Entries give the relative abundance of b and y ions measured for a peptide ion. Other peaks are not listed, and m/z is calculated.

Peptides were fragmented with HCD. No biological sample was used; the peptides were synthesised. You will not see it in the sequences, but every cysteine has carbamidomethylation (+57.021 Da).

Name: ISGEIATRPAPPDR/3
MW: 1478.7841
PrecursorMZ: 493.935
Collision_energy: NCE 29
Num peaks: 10
175.119 4 y1
201.123 7 b2
387.187 2 b4
455.249 2 y8²⁺
490.767 9 y9²⁺
547.304 12 b11²⁺
611.831 4 y11²⁺
640.341 58 y12²⁺
652.341 3 y6
683.857 100 y13²⁺

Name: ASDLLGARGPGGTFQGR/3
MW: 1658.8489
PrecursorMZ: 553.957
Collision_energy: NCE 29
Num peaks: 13
159.076 3 b2
274.103 15 b3
387.187 8 b4
500.271 3 b5
516.770 2 y10²⁺
552.289 6 y11²⁺
580.800 100 y12²⁺
628.330 2 b7
637.342 64 y13²⁺
693.884 16 y14²⁺
751.397 24 y15²⁺
794.913 6 y16²⁺
876.432 2 y9

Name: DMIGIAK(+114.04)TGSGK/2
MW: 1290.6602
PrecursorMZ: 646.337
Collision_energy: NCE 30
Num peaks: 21
147.113 2 y1
204.134 4 y2
247.075 62 b2
291.166 3 y3
348.188 8 y4
360.159 11 b3
381.709 3 y7²⁺
417.180 28 b4
438.251 4 y8²⁺
449.235 20 y5
466.762 9 y9²⁺
523.304 30 y10²⁺
530.264 5 b5
588.824 2 y11²⁺
601.301 2 b6
691.373 21 y6
762.410 68 y7
843.439 2 b7
875.495 17 y8
932.516 100 y9
1045.600 17 y10